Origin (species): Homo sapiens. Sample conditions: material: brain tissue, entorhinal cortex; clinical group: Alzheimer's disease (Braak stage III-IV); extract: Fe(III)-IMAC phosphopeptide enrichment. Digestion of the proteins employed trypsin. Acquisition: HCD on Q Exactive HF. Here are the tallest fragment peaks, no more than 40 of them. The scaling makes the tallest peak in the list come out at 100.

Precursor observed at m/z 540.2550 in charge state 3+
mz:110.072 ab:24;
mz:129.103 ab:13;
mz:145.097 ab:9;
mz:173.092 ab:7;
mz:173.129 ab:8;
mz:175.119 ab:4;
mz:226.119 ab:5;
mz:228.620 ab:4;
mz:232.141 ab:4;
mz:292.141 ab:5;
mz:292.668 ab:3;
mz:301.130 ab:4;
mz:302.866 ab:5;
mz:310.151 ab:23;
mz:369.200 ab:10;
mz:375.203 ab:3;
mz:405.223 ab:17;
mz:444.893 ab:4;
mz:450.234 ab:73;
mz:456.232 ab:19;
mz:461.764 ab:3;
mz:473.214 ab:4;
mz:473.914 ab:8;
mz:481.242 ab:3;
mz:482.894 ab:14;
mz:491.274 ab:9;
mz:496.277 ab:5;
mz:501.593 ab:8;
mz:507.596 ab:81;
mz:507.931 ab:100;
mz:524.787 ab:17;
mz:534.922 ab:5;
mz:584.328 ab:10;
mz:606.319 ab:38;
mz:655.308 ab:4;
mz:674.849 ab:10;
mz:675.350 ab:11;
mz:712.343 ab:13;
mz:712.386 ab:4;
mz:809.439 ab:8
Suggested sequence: TAHYGS[Phospho]LPQKSHGR, 0.99
Molecular formula: C66H104N23O23P; Intensity explained: 77%; Bond coverage: 11 of 13; Protein's organism: Homo sapiens; Neutral mass: 1617.743 Da
Ions assigned:
mz:110.072 ab:24 <imm. H>;
mz:129.103 ab:13 <unassigned>;
mz:145.097 ab:9 <a2>;
mz:173.092 ab:7 <b2>;
mz:173.129 ab:8 <unassigned>;
mz:175.119 ab:4 <y1>;
mz:226.119 ab:5 <int(PQ)>;
mz:228.620 ab:4 <y4^2>;
mz:232.141 ab:4 <y2>;
mz:292.141 ab:5 <b3-H2O>;
mz:292.668 ab:3 <y5^2>;
mz:301.130 ab:4 <int(HY)>;
mz:302.866 ab:5 <unassigned>;
mz:310.151 ab:23 <b3>;
mz:369.200 ab:10 <y3>;
mz:375.203 ab:3 <unassigned>;
mz:405.223 ab:17 <y7^2>;
mz:444.893 ab:4 <unassigned>;
mz:450.234 ab:73 <unassigned>;
mz:456.232 ab:19 <y4>;
mz:461.764 ab:3 <y8^2>;
mz:473.214 ab:4 <b4>;
mz:473.914 ab:8 <unassigned>;
mz:481.242 ab:3 <unassigned>;
mz:482.894 ab:14 <y12^3>;
mz:491.274 ab:9 <unassigned>;
mz:496.277 ab:5 <y9-H3PO4^2>;
mz:501.593 ab:8 <unassigned>;
mz:507.596 ab:81 <precursor-H3PO4^3>;
mz:507.931 ab:100 <precursor-H3PO4^3 13C>;
mz:524.787 ab:17 <y10-H3PO4^2>;
mz:534.922 ab:5 <unassigned>;
mz:584.328 ab:10 <y5>;
mz:606.319 ab:38 <y11-H3PO4^2>;
mz:655.308 ab:4 <y11^2>;
mz:674.849 ab:10 <y12-H3PO4^2>;
mz:675.350 ab:11 <y12-H3PO4^2 13C>;
mz:712.343 ab:13 <b7-H3PO4>;
mz:712.386 ab:4 <y6>;
mz:809.439 ab:8 <y7>